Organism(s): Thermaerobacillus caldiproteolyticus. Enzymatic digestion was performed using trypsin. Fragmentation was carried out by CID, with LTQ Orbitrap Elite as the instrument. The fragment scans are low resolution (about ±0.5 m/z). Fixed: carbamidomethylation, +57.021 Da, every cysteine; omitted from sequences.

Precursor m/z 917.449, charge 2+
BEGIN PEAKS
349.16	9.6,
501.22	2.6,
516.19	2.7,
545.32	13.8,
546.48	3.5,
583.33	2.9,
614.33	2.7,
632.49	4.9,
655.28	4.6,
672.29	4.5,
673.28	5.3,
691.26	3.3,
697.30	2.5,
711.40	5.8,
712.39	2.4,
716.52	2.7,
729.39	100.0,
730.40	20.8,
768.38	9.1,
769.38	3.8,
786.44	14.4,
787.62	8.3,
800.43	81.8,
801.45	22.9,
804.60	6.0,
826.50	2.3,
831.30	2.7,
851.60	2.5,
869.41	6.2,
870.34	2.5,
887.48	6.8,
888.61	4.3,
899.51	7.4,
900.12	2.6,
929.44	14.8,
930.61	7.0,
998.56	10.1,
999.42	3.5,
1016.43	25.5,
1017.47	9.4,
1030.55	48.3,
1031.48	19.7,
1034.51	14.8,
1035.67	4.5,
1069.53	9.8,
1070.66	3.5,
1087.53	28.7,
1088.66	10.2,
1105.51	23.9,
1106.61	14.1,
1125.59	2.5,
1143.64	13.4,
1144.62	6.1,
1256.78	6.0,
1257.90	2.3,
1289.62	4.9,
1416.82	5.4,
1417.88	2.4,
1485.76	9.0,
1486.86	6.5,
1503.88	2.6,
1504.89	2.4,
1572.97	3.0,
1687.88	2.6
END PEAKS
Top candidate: TASASCLLTEAPSPVSDK
Posterior probability: 0.99
Alternative assignments: none
Modified residues: only the fixed ones | Calculated mass: 1832.8826 Da | Matched intensity: 86% | Backbone bonds with an ion: 12 of 17 | Protein match: Aspartate--tRNA(Asp/Asn) ligase (aspS, A0A7V9Z3Y5) | Protein positions: 559-576 | Order taken from the database: T1-A4, P14-V15, S16-D17
What each peak is:
mz,ion
349.16,y3
545.32,y5
632.49,y6
729.39,y7
800.43,y8
929.44,y9
1030.55,y10
1143.64,y11
1256.78,y12
1416.82,y13
1503.88,y14
691.26,b7
1034.51,b10
1105.51,b11
1289.62,b13
1485.76,b15
1687.88,b17
614.33,y6-H2O
711.40,y7-H2O
1125.59,y11-H2O
673.28,b7-H2O
786.44,b8-H2O
887.48,b9-H2O
1016.43,b10-H2O
1087.53,b11-H2O
546.48,y5 isotope
730.40,y7 isotope
787.62,b8-H2O isotope
801.45,y8 isotope
888.61,b9-H2O isotope
930.61,y9 isotope
1017.47,b10-H2O isotope
1031.48,y10 isotope
1035.67,b10 isotope
1088.66,b11-H2O isotope
1106.61,b11 isotope
1144.62,y11 isotope
1257.90,y12 isotope
1417.88,y13 isotope
1486.86,b15 isotope
1504.89,y14 isotope